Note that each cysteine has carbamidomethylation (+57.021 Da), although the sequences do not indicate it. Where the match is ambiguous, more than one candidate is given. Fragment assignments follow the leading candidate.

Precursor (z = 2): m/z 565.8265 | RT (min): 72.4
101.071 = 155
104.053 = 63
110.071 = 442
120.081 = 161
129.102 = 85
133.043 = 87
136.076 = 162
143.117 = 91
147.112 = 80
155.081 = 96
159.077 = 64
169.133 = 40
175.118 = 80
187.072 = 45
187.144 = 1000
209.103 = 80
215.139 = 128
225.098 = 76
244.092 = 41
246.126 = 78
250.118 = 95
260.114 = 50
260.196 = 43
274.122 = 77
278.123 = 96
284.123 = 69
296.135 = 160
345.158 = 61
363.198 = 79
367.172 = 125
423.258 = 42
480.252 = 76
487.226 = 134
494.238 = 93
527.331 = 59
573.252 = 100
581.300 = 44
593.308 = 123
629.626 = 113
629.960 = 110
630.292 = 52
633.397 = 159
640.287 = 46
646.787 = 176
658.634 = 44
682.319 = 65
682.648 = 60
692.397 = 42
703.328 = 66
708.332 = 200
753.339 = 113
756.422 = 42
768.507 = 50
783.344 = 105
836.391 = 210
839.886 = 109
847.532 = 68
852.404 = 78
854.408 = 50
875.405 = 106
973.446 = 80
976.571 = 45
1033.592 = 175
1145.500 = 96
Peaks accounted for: y1 +K 147.112, y2 +L 260.196, y3 +Y 423.258, y5 +PI 633.397, y7 +TL 847.532, y8 +E 976.571, y9 +G 1033.592, b2 +PG 155.081, b3 +E 284.123, y1-H2O 129.102, Y immonium 136.076
Best candidate: PGETLPIYLK - strong
PTMs: none
Formula: C54H87N11O15
Theoretical neutral mass: 1129.6383 Da
Error: +0.1 ppm
Explained intensity: 15%
Cleavages seen: 7 of 9
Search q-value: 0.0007

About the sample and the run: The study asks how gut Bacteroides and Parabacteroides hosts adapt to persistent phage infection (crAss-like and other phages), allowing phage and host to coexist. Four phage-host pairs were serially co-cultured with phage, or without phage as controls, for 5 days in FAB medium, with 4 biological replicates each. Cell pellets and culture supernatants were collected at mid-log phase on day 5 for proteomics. The digesting enzyme was trypsin. Precursors were fragmented using HCD; instrument: Orbitrap Exploris 480.